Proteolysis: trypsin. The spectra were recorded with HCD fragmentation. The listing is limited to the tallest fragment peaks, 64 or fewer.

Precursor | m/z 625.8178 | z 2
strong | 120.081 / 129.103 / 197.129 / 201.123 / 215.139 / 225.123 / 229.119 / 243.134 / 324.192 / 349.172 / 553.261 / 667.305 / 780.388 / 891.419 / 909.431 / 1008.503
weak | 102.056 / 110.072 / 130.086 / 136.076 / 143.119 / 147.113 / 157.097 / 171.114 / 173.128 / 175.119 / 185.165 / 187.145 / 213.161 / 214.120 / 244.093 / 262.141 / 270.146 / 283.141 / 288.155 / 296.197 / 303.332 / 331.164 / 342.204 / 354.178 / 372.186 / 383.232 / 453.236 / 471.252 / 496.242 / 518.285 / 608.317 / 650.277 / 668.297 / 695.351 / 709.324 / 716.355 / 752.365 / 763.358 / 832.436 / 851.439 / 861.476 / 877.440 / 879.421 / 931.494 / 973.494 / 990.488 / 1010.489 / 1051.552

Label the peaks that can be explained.
| m/z | ion |
|---|---|
| 147.113 | y1 +K |
| 262.141 | y2 +D |
| 349.172 | y3 +S |
| 496.242 | y4 +F |
| 553.261 | y5 +G |
| 667.305 | y6 +N |
| 780.388 | y7 +L |
| 909.431 | y8 +E |
| 1008.503 | y9 +V |
| 243.134 | b2 +EL |
| 342.204 | b3 +V |
| 129.103 | y1-H2O |
| 130.086 | y1-NH3 |
| 331.164 | y3-H2O |
| 650.277 | y6-NH3 |
| 763.358 | y7-NH3 |
| 891.419 | y8-H2O |
| 990.488 | y9-H2O |
| 225.123 | b2-H2O |
| 324.192 | b3-H2O |
| 453.236 | b4-H2O |
| 102.056 | a1 |
| 215.139 | a2 |
| 185.165 | internal-LV-CO |
| 201.123 | internal-VE-CO |
| 213.161 | internal-LV |
| 229.119 | internal-VE |
| 120.081 | imm(F) |

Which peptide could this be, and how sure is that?
ELVELNGFSDK
Match probability: 98%

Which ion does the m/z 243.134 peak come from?
Assignment for m/z 243.134: b2, i.e. the first 2 residues (EL), charge 1+.

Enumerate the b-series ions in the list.
b2 and b3.

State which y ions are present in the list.
y1, y2, y3, y4, y5, y6, y7, y8 and y9.

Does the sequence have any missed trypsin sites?
Zero.